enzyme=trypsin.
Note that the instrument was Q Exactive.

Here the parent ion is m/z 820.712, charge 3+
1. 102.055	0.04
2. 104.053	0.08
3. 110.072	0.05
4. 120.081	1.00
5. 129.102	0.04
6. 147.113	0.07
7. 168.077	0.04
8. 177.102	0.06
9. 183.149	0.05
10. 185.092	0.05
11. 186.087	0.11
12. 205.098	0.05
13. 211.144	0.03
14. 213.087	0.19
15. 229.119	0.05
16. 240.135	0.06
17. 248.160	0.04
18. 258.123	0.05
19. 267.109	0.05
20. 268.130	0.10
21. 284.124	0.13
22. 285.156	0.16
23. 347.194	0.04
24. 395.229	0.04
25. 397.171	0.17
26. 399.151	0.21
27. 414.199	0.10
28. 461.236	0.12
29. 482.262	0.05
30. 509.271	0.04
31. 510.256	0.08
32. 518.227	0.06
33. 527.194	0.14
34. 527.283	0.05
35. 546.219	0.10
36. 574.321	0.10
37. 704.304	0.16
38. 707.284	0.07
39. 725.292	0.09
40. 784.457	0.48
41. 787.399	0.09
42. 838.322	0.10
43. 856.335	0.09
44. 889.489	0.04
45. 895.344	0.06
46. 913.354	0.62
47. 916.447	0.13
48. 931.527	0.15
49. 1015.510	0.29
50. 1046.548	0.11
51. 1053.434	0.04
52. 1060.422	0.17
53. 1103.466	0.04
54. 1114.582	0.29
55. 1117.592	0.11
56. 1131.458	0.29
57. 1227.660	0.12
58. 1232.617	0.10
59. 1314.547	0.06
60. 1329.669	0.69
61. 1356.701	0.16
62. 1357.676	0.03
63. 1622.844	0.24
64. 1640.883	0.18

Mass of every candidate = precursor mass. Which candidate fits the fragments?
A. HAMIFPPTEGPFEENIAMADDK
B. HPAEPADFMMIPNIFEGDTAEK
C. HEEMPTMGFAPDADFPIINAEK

Answer: C
Matched b and y ions stand at 1 for A, 2 for B and 17 for C.

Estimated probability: 0.99
Peak identities: imm. E at 102.055, imm. M at 104.053, imm. H at 110.072, imm. F at 120.081, y1-18 at 129.102, y1 at 147.113, int GF-28 at 177.102, int PI-28 at 183.149, int PD-28 at 185.092, int NA at 186.087, int GF at 205.098, int PI at 211.144, int PD at 213.087, b2 at 267.109, int APD at 284.124, y3 at 347.194, int PDAD at 399.151, y4 at 461.236, b4 at 527.194, int PDADF at 546.219, y5 at 574.321, b6-18 at 707.284, b6 at 725.292, y7 at 784.457, b7-18 at 838.322, b7 at 856.335, b8-18 at 895.344, b8 at 913.354, y8 at 931.527, y9 at 1046.548, b9 at 1060.422, a10 at 1103.466, y10 at 1117.592, b10 at 1131.458, y11 at 1232.617, y12 at 1329.669